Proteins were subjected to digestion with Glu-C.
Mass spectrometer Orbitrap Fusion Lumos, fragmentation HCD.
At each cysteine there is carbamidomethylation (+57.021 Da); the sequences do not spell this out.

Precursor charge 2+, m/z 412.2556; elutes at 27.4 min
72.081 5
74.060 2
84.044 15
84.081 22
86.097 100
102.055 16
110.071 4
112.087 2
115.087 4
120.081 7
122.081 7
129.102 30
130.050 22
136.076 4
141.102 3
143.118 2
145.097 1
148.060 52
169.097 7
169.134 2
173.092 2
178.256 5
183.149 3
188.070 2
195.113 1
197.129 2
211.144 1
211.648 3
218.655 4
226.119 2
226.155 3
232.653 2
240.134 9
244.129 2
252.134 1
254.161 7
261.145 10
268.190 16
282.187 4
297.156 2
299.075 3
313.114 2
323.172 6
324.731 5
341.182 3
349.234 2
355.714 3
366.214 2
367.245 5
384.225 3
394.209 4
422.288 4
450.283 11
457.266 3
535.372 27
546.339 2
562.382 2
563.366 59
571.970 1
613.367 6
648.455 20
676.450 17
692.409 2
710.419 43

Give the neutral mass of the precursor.
822.497 Da; that is (m/z − 1.00728) times 2.

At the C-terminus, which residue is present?
Glutamate, written E.

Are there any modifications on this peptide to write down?
Negative.

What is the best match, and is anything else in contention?
LPRPVLE
Match probability: 0.99
Also possible: none close

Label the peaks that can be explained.
imm V (72.081); imm E-H2O (84.044); imm L/I (86.097); imm E (102.055); imm R-NH3 (112.087); y1-H2O+ (130.050); y1+ (148.060); PV-CO internal (169.134); a2+ (183.149); PV internal (197.129); b2+ (211.144); b4++ (232.653); PR internal (254.161); y2+ (261.145); b5++ (282.187); b3-H2O+ (349.234); y6++ (355.714); b3+ (367.245); PRPV internal (450.283); y4+ (457.266); a5+ (535.372); b5-NH3+ (546.339); b5+ (563.366); y5+ (613.367); a6+ (648.455); b6+ (676.450); y6-H2O+ (692.409); y6+ (710.419)

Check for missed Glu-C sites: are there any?
Missed cleavages: none.

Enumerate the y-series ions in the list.
y1, y2, y4, y5 and y6.

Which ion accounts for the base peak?
For m/z 86.097, the assignment is imm L/I: the immonium ion of leucine or isoleucine.

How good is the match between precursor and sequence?
Taking 412.2554 as the calculated m/z, the error equals +0.4 ppm.